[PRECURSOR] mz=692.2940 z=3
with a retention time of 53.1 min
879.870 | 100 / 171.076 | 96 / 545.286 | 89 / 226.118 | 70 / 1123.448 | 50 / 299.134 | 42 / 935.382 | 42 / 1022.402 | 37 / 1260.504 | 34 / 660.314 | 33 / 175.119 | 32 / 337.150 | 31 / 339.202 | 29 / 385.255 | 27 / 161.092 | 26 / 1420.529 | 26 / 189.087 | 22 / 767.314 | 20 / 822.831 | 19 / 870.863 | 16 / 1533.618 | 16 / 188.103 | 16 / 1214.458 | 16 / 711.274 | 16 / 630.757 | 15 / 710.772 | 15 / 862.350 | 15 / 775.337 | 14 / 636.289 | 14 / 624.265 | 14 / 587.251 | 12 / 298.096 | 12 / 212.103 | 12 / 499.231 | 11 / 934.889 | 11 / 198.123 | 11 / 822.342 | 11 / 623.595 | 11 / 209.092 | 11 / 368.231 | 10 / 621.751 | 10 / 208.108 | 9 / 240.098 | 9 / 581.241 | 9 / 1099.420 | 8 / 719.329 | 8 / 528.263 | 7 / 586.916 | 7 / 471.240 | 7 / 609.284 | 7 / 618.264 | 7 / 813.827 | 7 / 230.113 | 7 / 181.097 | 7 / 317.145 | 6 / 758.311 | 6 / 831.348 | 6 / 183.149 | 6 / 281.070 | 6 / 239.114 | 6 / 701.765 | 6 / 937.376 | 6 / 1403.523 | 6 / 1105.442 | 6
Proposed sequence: STQPQLC(+57.02)HTSC(+57.02)DDC(+57.02)PIR
Estimated confidence: confident
Theoretical neutral mass: 2073.8666 Da; Intensity explained: 80%; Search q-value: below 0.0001; Protein's organism: Ruegeria pomeroyi; Neutral mass: 2073.860 Da; Order taken from the database: S1-T2, S10-C11, P15-I16
Assignments:
879.870 | 100 "y_14++" / 171.076 | 96 "b_2-H2O" / 545.286 | 89 "y_4" / 226.118 | 70 "internal QP" / 1123.448 | 50 "y_9" / 299.134 | 42 "b_3-H2O" / 935.382 | 42 "unknown" / 1022.402 | 37 "y_8" / 1260.504 | 34 "y_10" / 660.314 | 33 "y_5" / 175.119 | 32 "y_1" / 337.150 | 31 "unknown" / 339.202 | 29 "internal PQL" / 385.255 | 27 "y_3" / 161.092 | 26 "a_2" / 1420.529 | 26 "y_11" / 189.087 | 22 "b_2" / 767.314 | 20 "y_12++" / 822.831 | 19 "y_13-NH3++" / 870.863 | 16 "y_14-H2O++" / 1533.618 | 16 "y_12" / 188.103 | 16 "unknown" / 1214.458 | 16 "unknown" / 711.274 | 16 "y_11++ isotope" / 630.757 | 15 "y_10++" / 710.772 | 15 "y_11++" / 862.350 | 15 "unknown" / 775.337 | 14 "y_6" / 636.289 | 14 "internal PQLC(+57.02)H" / 624.265 | 14 "unknown" / 587.251 | 12 "y_14+++ isotope" / 298.096 | 12 "internal C(+57.02)H" / 212.103 | 12 "internal TQ-H2O" / 499.231 | 11 "internal PQLC(+57.02)" / 934.889 | 11 "y_15-H2O++" / 198.123 | 11 "internal QP-CO" / 822.342 | 11 "y_13-H2O++" / 623.595 | 11 "unknown" / 209.092 | 11 "unknown" / 368.231 | 10 "y_3-NH3" / 621.751 | 10 "y_10-H2O++" / 208.108 | 9 "unknown" / 240.098 | 9 "unknown" / 581.241 | 9 "unknown" / 1099.420 | 8 "unknown" / 719.329 | 8 "unknown" / 528.263 | 7 "y_4-NH3" / 586.916 | 7 "y_14+++" / 471.240 | 7 "unknown" / 609.284 | 7 "unknown" / 618.264 | 7 "unknown" / 813.827 | 7 "unknown" / 230.113 | 7 "internal TQ" / 181.097 | 7 "unknown" / 317.145 | 6 "b_3" / 758.311 | 6 "y_6-NH3" / 831.348 | 6 "y_13++" / 183.149 | 6 "unknown" / 281.070 | 6 "unknown" / 239.114 | 6 "internal HT" / 701.765 | 6 "y_11-H2O++" / 937.376 | 6 "unknown" / 1403.523 | 6 "y_11-NH3" / 1105.442 | 6 "y_9-H2O"

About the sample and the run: The study's record names Alteromonas macleodii and Ruegeria pomeroyi DSS-3. Sample details: strain: DSS-3; material: cells; medium: acetate. The proteins underwent trypsin digestion. Measured on Orbitrap Fusion.